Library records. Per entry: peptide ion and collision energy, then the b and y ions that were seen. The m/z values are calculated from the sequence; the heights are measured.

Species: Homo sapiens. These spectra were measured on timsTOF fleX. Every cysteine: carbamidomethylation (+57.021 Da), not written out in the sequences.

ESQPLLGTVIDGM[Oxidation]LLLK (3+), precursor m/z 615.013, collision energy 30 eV
486.365 [13] y4,
555.277 [37] b5,
559.828 [34] y10^2,
588.339 [58] y11^2,
633.400 [18] y5,
668.361 [36] b6,
690.422 [6] y6,
725.383 [36] b7,
749.949 [45] y14^2,
805.449 [100] y7,
826.430 [6] b8,
918.533 [42] y8,
925.499 [32] b9,
1017.601 [38] y9,
1038.583 [34] b10,
1118.649 [44] y10

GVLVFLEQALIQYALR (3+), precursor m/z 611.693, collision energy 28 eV
369.250 [69] b4,
522.303 [88] y4,
650.362 [58] y5,
659.380 [55] y11^2,
763.446 [55] y6,
876.530 [46] y7,
886.503 [22] b8,
947.567 [75] y8,
957.540 [27] b9,
1070.625 [100] b10,
1075.626 [61] y9

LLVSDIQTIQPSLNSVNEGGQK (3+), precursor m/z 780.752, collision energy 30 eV
326.244 [45] b3,
413.276 [32] b4,
466.725 [55] y9^2,
518.257 [44] y5,
523.267 [27] y10^2,
528.303 [30] b5,
615.310 [36] y12^2,
632.300 [40] y6,
641.387 [34] b6,
679.339 [100] y13^2,
731.368 [34] y7,
769.445 [39] b7,
818.400 [41] y8,
850.434 [44] y16^2,
870.493 [23] b8,
932.443 [31] y9,
983.577 [42] b9,
1045.527 [34] y10,
1111.636 [10] b10,
1229.612 [30] y12,
1357.671 [22] y13,
1609.880 [22] b15

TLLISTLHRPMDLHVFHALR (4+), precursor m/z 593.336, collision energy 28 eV
328.223 [78] b3,
440.251 [86] y7^2,
441.307 [65] b4,
496.299 [33] y4,
496.793 [85] y8^2,
528.339 [52] b5,
643.367 [55] y5,
668.353 [26] y11^2,
689.879 [85] b12^2,
742.436 [48] y6,
746.421 [95] b13^2,
814.933 [83] y13^2,
814.951 [51] b14^2,
879.495 [42] y7,
921.999 [61] y15^2,
965.515 [100] y16^2,
992.579 [48] y8,
1022.057 [58] y17^2